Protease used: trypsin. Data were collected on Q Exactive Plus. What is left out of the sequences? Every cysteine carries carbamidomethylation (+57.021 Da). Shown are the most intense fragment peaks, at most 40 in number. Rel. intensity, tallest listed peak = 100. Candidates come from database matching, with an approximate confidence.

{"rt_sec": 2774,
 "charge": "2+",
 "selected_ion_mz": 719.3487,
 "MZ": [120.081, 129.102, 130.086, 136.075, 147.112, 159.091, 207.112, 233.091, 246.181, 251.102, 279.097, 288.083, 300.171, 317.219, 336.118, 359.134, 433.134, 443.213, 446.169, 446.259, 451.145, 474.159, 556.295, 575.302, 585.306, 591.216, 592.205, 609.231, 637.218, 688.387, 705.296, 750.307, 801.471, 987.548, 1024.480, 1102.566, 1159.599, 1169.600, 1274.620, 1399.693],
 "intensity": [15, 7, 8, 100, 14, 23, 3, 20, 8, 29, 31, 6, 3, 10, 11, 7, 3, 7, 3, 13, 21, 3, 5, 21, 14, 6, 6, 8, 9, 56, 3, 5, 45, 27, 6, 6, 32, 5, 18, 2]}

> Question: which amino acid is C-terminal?
Lysine, K.

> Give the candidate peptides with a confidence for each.
YDGDWILEEAVK 99%

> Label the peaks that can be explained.
- 129.102: y1-H2O
- 130.086: y1-NH3
- 136.075: imm(Y)
- 147.112: y1
- 159.091: imm(W)
- 246.181: y2
- 251.102: a2
- 279.097: b2
- 288.083: internal DGD
- 300.171: internal WI
- 317.219: y3
- 336.118: b3
- 359.134: internal GDW
- 433.134: b4-H2O
- 443.213: internal LEEA
- 446.259: y4
- 451.145: b4
- 474.159: internal DGDW
- 575.302: y5
- 609.231: a5
- 637.218: b5
- 688.387: y6
- 750.307: b6
- 801.471: y7
- 987.548: y8
- 1102.566: y9
- 1159.599: y10
- 1274.620: y11

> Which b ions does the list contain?
b2, b3, b4, b5 and b6.

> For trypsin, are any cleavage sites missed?
No missed sites.

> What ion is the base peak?
m/z 136.075 is imm(Y): the immonium ion of tyrosine.

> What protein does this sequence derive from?
Calnexin (NEZAVI_LOCUS4193, A0A9P0GZK9), residues 75 to 86.